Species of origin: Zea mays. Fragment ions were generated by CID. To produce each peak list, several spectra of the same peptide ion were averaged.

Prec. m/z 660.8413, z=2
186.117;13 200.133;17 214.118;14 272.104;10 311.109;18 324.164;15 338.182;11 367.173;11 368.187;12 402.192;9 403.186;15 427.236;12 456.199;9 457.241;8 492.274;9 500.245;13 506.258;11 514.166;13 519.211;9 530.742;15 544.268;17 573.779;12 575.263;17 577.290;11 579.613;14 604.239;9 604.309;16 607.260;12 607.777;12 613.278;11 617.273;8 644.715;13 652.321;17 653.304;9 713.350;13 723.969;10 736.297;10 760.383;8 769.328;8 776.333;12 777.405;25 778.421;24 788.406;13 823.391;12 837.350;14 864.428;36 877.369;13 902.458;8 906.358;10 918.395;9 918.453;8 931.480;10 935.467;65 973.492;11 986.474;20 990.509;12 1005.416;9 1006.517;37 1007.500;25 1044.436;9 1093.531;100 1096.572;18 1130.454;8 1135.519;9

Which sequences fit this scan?
1. NISAASSLASQSGK [firm, 99%]

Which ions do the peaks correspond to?
200.133  a2
368.187  b4-H2O
402.192  y4-NH3
457.241  b5
506.258  y5
544.268  b6
577.290  y6
613.278  b7-H2O
652.321  precursor-NH3++
760.383  y8-NH3
777.405  y8
778.421  y8 iso1
864.428  y9
902.458  b10
918.453  y10-NH3
935.467  y10
1006.517  y11
1093.531  y12

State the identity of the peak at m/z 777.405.
The ion at m/z 777.405 is y8, corresponding to the last 8 residues (SLASQSGK), charge 1+.

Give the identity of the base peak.
At m/z 1093.531: y12, corresponding to the last 12 residues (SAASSLASQSGK), charge 1+.

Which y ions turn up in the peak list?
y5, y6, y8, y9, y10, y11 and y12.

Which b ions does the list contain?
b5, b6 and b10.